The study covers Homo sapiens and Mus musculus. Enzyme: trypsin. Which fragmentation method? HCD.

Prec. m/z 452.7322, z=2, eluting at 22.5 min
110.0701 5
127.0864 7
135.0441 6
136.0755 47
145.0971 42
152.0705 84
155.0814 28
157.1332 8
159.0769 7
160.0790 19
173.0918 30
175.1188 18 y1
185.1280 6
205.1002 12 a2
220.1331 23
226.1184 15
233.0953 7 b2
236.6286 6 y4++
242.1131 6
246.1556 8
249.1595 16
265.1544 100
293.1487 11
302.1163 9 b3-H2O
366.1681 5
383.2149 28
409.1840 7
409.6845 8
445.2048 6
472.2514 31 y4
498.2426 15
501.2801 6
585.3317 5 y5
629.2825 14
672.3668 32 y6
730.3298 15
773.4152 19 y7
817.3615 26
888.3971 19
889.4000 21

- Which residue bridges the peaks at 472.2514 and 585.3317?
  They sit 113.0803 apart, and that matches leucine or isoleucine (L/I) (residue mass 113.0841).

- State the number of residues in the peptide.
  The peptide has 8 residues.

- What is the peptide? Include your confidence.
  MTSLPAER, probability 99%